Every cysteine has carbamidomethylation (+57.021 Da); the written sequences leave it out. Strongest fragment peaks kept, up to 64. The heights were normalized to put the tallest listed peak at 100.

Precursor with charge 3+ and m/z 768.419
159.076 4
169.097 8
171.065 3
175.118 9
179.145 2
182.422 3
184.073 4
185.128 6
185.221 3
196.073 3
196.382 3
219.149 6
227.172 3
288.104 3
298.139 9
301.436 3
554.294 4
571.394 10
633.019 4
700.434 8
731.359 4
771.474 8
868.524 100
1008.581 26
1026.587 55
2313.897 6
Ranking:
1. ALIGM[Oxidation]TAGATGAFVGTPAEVALIR (very likely)
Modifications: oxidation on M5
Formula: C102H171N27O31S
Theoretical neutral mass: 2302.2355 Da
Matched intensity: 82%
Bond coverage: 7 of 23
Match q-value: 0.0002
Source protein: Mitochondrial 2-oxoglutarate/malate carrier protein (Slc25a11, Q9CR62)
Taxon: Mus musculus
Fragment matches: 159.08 -> TG internal; 169.10 -> PA internal; 175.12 -> y1; 185.13 -> b2; 298.14 -> PAE internal; 571.39 -> y5; 700.43 -> y6; 771.47 -> y7; 868.52 -> y8; 1008.58 -> y10-H2O; 1026.59 -> y10

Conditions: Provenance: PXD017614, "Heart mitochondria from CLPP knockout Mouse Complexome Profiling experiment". This sample is of Mus musculus origin. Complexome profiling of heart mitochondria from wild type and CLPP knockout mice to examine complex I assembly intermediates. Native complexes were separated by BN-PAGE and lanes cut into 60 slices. Recorded for this sample: material: heart mitochondria; extract: digitonin, BN-PAGE gel slices. The enzyme used for digestion was trypsin. The instrument was Q Exactive. Fragments with a clear isotope pattern were recalculated as singly charged ions.